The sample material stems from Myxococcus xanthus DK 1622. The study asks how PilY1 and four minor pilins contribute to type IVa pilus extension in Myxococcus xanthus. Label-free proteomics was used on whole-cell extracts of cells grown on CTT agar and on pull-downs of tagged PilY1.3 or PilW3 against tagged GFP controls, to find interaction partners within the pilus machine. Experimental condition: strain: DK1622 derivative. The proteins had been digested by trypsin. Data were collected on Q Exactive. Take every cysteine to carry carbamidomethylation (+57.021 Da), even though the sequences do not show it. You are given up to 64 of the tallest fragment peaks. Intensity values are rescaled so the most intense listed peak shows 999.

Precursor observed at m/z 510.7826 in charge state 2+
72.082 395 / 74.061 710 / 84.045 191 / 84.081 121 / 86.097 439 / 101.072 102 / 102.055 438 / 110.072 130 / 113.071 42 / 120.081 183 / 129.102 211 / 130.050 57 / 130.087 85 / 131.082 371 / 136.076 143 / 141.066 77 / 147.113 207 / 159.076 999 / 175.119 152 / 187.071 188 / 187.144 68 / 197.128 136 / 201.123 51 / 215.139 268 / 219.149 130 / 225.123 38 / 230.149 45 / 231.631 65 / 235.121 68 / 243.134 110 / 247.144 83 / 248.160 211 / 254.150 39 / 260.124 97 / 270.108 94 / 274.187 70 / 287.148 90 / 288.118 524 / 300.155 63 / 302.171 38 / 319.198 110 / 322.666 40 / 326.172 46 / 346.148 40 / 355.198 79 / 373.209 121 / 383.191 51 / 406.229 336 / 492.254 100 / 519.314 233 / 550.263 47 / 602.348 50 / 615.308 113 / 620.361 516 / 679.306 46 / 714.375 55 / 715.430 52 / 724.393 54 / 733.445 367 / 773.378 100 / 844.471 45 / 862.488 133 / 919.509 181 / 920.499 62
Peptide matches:
  TGELTLSATK (prob. 99%)
Mods: none | Mass error: +0.7 ppm | Matched intensity: 76% | Backbone bonds with an ion: 9 of 9 | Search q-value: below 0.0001 | Source protein: Lysine--tRNA ligase (lysS, Q1D380) | Protein positions: 139-148 | Species: Myxococcus xanthus | Residues whose order the peaks leave open: none
Ion assignments: a1 at 74.061; imm E-H2O at 84.045; imm K-NH3 at 84.081; imm L/I at 86.097; imm E at 102.055; y1-H2O at 129.102; y1-NH3 at 130.087; a2 at 131.082; b2-H2O at 141.066; y1 at 147.113; b2 at 159.076; int(GE) at 187.071; int(LT-CO) at 187.144; int(LT-H2O) at 197.128; int(LS) at 201.123; int(LT) at 215.139; int(EL-H2O) at 225.123; y2-H2O at 230.149; int(EL) at 243.134; y2 at 248.160; a3 at 260.124; b3-H2O at 270.108; b3 at 288.118; int(GEL) at 300.155; y3-NH3 at 302.171; y3 at 319.198; int(TLSA) at 373.209; b4-H2O at 383.191; y4 at 406.229; y5 at 519.314; y6-H2O at 602.348; y6 at 620.361; y7-H2O at 715.430; y7 at 733.445; y8-H2O at 844.471; y8 at 862.488; y9 at 919.509